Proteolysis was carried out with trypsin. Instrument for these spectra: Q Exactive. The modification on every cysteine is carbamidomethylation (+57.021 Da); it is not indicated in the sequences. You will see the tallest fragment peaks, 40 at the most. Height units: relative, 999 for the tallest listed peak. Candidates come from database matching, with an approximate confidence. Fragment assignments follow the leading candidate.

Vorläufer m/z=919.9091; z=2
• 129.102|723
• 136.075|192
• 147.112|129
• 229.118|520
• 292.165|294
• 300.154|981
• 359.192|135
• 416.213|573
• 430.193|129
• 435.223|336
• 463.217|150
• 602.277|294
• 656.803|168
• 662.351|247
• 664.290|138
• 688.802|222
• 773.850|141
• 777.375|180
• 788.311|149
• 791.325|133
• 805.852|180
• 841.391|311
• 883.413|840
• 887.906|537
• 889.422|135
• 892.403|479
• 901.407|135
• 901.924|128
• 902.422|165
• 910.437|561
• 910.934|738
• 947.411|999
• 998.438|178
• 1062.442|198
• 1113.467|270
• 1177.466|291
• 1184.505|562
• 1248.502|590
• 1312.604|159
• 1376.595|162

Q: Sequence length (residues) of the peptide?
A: 17 residues long.

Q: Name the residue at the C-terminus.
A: Lysine, written K.

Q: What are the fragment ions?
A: 147.112 [y_1], 359.192 [y_3], 416.213 [y_4], 602.277 [y_6], 947.411 [y_9], 1062.442 [y_10], 1177.466 [y_11], 1248.502 [y_12], 1376.595 [y_13], 688.802 [y_13 2+], 805.852 [y_15 2+], 229.118 [b_2], 300.154 [b_3], 463.217 [b_4], 662.351 [b_6], 777.375 [b_7], 892.403 [b_8], 129.102 [y_1-H2O], 883.413 [y_9-CH4SO], 998.438 [y_10-CH4SO], 1113.467 [y_11-CH4SO], 1184.505 [y_12-CH4SO], 1312.604 [y_13-CH4SO], 656.803 [y_13-CH4SO 2+], 773.850 [y_15-CH4SO 2+], 435.223 [a_4], 887.906 [prec-CH4SO 2+], 292.165 [internal YK], 430.193 [internal KADD], 136.075 [Imm-Y]

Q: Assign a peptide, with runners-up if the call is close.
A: LDAYKADDPTM[Oxidation]GEGPDK
Estimated probability: 0.99

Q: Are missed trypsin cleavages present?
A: 1, on the C-terminal side of K5.